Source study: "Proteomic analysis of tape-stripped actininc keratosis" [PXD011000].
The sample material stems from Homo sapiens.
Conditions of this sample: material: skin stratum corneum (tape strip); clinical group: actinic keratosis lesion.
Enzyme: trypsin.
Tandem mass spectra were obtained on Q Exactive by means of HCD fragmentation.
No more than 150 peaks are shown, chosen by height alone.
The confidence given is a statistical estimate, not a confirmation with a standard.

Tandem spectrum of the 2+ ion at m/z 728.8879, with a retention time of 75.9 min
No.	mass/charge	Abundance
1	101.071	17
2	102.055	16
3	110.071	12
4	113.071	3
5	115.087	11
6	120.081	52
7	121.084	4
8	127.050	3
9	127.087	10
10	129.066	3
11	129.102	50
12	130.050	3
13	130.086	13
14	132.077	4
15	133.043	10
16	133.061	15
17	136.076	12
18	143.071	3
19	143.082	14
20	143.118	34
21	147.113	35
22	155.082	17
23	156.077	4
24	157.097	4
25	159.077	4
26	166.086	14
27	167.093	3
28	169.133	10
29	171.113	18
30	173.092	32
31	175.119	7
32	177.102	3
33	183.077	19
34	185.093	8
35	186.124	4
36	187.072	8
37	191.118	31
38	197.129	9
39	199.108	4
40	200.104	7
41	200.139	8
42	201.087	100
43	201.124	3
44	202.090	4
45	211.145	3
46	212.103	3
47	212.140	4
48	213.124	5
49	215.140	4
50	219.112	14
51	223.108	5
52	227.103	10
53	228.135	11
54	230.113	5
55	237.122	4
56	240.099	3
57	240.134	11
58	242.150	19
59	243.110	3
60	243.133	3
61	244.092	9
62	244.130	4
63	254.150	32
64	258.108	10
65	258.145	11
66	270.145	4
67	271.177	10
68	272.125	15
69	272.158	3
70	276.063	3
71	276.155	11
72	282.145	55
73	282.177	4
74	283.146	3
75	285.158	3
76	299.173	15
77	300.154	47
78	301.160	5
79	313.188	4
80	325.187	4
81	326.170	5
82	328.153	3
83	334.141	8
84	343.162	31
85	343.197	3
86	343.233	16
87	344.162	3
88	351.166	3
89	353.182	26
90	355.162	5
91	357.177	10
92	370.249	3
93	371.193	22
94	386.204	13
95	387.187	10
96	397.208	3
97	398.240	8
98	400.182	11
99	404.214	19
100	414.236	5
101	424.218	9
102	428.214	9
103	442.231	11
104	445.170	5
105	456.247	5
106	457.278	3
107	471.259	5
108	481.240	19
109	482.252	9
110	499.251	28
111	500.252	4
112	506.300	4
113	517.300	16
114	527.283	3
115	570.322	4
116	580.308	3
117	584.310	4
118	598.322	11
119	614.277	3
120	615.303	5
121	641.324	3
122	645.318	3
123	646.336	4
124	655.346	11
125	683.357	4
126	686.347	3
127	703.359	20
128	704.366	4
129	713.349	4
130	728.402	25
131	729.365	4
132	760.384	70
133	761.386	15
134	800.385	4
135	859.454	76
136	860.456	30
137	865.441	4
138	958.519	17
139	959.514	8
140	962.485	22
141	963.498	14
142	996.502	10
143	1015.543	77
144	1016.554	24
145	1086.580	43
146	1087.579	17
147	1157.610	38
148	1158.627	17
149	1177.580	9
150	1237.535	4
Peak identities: 147.11 -> y1, 276.16 -> y2, 404.21 -> y3, 517.30 -> y4, 646.34 -> y5, 703.36 -> y6, 760.38 -> y7, 859.45 -> y8, 958.52 -> y9, 1015.54 -> y10, 1086.58 -> y11, 1157.61 -> y12, 201.09 -> b2, 300.15 -> b3, 371.19 -> b4, 442.23 -> b5, 499.25 -> b6, 598.32 -> b7, 129.10 -> y1-H2O, 130.09 -> y1-NH3, 258.15 -> y2-H2O, 386.20 -> y3-H2O, 387.19 -> y3-NH3, 183.08 -> b2-H2O, 282.15 -> b3-H2O, 353.18 -> b4-H2O, 424.22 -> b5-H2O, 481.24 -> b6-H2O, 580.31 -> b7-H2O, 102.06 -> a1, 173.09 -> a2, 272.16 -> a3, 343.20 -> a4, 414.24 -> a5, 471.26 -> a6, 570.32 -> a7, 115.09 -> internal-AA-CO, 129.07 -> internal-AG, 143.08 -> internal-AA, 143.12 -> internal-AV-CO, 157.10 -> internal-GV, 159.08 -> internal-GE-CO, 171.11 -> internal-AV, 187.07 -> internal-GE, 200.10 -> internal-AAG, 215.14 -> internal-EI-CO, 228.14 -> internal-AGV, 230.11 -> internal-QE-CO, 240.10 -> internal-QE-H2O, 242.15 -> internal-IQ, 243.13 -> internal-EI, 244.09 -> internal-GGE, 258.11 -> internal-QE, 299.17 -> internal-VAAG, 313.19 -> internal-AVAA, 343.16 -> internal-VGGE, 357.18 -> internal-GGEI, 428.21 -> internal-GEIQ, 101.07 -> Imm-Q, 202.09 -> b2+i, 283.15 -> b3-H2O+i, 301.16 -> b3+i, 344.16 -> internal-VGGE+i, 500.25 -> b6+i, 704.37 -> y6+i, 761.39 -> y7+i, 860.46 -> y8+i, 959.51 -> y9+i, 1016.55 -> y10+i, 1087.58 -> y11+i
Match: EAVAAGVVGGEIQEK
Confidence: confident
Formula: C62H105N17O23; Precursor error: +3.0 ppm; Explained intensity: 67%; Bond coverage: 13 of 14; Protein: Epiplakin (EPPK1, P58107); Taxon: Homo sapiens; Precursor neutral mass: 1455.761 Da; Peptide ends: one end was not made by the enzyme; Order not shown by the fragments: E1-A2